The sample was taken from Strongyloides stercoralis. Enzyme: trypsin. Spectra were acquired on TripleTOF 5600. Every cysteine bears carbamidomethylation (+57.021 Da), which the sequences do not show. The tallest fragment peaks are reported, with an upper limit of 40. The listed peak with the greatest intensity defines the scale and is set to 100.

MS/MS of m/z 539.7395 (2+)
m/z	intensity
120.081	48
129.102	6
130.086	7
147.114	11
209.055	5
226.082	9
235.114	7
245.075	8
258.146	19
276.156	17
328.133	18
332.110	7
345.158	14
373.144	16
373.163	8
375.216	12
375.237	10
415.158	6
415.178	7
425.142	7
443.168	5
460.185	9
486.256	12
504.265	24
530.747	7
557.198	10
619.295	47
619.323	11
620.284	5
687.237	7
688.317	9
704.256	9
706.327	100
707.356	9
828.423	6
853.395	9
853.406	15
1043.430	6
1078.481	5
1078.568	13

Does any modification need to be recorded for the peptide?
Yes, modified as follows: cyclisation to pyroglutamate on the N-terminus.

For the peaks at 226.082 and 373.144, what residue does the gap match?
The spacing of 147.062 matches phenylalanine (F), whose residue mass is 147.068.

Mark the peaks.
y6 at 706.33; imm(F) at 120.08; y5 at 619.30; y4 at 504.27; y2-H2O at 258.15; y2 at 276.16; b3 at 373.14; a3 at 345.16; y4-H2O at 486.26; y3 at 375.22; y1 at 147.11; b5-H2O at 557.20; b6 at 704.26; b4 at 460.19; b2 at 226.08; y6-H2O at 688.32; y7 at 853.40; y1-NH3 at 130.09; internal SDE at 332.11; b6-NH3 at 687.24; y1-H2O at 129.10; b2-NH3 at 209.06

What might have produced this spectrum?
[Gln->pyro-Glu]-QNFSDEVEK [almost certain]

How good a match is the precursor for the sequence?
A theoretical m/z of 539.7380 puts the error at +2.8 ppm.

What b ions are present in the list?
b2, b3, b4 and b6.

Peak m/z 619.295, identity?
The peak at m/z 619.295 is y5: the last 5 residues (DEVEK), charge 1+.